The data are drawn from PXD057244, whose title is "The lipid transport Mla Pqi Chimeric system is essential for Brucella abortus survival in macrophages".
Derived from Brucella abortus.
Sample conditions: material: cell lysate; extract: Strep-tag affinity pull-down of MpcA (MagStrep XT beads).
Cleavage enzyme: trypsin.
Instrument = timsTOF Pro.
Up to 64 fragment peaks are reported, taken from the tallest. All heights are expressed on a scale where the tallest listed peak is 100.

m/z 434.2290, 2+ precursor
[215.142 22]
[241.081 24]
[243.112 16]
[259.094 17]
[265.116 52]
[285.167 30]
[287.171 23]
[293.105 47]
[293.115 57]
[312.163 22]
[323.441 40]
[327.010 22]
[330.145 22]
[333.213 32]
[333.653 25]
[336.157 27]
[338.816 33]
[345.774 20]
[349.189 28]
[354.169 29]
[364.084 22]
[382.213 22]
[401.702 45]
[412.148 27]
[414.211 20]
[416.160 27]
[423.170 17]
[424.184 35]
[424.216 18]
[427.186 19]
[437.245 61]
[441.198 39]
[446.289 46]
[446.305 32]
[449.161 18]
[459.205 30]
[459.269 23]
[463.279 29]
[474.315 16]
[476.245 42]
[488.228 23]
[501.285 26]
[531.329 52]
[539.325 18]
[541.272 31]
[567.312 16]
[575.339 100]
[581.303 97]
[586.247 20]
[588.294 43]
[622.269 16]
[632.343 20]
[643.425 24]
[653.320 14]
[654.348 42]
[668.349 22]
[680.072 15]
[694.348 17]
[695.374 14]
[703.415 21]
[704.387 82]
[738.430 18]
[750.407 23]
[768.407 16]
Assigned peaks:
y4-NH3 2+	215.142
a2	265.116
b2	293.115
y3	333.213
y4	446.305
y5	575.339
b5	622.269
y6	704.387
Interpretation: YEELSVK (99%)
Formula: C39H62N8O14 | Calculated monoisotopic mass: 866.4385 Da | Precursor mass error: +5.6 ppm | Intensity explained: 20% | Bond coverage: 5 of 6 | Taxon: Brucella abortus | Observed mass: 866.443 Da